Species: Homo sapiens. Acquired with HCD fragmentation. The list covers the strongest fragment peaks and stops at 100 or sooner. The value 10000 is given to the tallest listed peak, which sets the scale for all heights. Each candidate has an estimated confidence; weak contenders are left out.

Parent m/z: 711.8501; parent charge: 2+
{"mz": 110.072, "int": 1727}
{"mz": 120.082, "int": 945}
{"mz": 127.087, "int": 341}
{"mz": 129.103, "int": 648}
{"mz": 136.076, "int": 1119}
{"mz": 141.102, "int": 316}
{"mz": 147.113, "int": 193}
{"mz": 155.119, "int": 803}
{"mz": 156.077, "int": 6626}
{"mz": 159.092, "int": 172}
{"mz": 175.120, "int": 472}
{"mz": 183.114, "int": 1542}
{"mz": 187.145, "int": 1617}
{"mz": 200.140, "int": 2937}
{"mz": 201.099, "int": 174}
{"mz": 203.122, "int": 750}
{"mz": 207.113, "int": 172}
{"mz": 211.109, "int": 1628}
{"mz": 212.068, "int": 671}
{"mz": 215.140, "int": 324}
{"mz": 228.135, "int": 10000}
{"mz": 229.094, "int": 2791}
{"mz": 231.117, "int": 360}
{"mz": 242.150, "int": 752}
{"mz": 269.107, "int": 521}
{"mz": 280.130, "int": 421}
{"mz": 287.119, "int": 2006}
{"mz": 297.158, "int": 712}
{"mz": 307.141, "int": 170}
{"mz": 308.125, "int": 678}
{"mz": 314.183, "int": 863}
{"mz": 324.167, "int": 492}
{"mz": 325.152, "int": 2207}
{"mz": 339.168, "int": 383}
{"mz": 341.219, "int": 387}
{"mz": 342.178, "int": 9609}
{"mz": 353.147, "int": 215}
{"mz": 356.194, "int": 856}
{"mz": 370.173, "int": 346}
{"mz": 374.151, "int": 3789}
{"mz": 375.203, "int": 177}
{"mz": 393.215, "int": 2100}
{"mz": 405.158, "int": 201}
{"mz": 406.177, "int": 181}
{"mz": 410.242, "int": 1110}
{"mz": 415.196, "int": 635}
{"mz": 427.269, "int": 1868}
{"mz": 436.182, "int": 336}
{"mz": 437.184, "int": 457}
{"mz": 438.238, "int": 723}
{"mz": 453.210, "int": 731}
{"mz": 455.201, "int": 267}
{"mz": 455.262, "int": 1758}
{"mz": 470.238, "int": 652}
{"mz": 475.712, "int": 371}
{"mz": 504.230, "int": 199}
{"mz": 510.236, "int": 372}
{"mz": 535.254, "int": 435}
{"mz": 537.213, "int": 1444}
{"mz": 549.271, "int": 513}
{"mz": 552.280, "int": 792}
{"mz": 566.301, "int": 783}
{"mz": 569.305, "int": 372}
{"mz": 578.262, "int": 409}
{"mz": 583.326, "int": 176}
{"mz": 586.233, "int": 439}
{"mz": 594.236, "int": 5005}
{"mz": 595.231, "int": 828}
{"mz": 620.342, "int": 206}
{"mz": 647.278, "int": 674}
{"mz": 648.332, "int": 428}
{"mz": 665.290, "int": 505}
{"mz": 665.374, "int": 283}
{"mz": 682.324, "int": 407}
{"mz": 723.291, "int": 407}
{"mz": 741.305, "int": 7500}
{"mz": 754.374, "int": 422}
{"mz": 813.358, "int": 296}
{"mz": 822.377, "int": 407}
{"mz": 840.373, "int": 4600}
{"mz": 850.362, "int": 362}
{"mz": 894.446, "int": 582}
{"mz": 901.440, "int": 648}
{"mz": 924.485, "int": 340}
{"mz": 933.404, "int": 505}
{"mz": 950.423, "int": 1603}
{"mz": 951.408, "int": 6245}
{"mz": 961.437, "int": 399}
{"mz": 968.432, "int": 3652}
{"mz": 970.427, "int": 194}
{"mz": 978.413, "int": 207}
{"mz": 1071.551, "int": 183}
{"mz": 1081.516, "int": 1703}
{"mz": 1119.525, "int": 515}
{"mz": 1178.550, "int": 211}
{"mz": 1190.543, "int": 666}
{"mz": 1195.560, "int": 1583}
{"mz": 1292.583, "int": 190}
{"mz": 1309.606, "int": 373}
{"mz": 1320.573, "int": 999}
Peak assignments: 156.077 is y1; 287.119 is y2; 374.151 is y3; 537.213 is y4; 594.236 is y5; 741.305 is y6; 840.373 is y7; 968.432 is y8; 1081.516 is y9; 1195.560 is y10; 1309.606 is y11; 228.135 is b2; 342.178 is b3; 455.262 is b4; 583.326 is b5; 269.107 is y2-H2O; 723.291 is y6-H2O; 950.423 is y8-H2O; 951.408 is y8-NH3; 475.712 is y8-H2O++; 1292.583 is y11-NH3; 211.109 is b2-NH3; 324.167 is b3-H2O; 325.152 is b3-NH3; 438.238 is b4-NH3; 566.301 is b5-NH3; 200.140 is a2; 314.183 is a3; 427.269 is a4; 201.099 is NN-CO internal; 229.094 is NN internal; 242.150 is IQ internal; 308.125 is GYS internal; 341.219 is IQV internal; 356.194 is NIQ internal; 375.203 is QVF internal; 470.238 is NNIQ internal; 110.072 is imm(H); 120.082 is imm(F); 136.076 is imm(Y)
Top candidate: INNIQVFGYSMH - very high, 99%
Modifications: none | Formula: C64H95N17O18S | Monoisotopic mass: 1421.6762 Da | Mass error: +6.7 ppm | Source protein: BMP/retinoic acid-inducible neural-specific protein 3 (BRINP3, Q76B58) | Observed mass: 1421.686 Da | Stretches of unproven order: none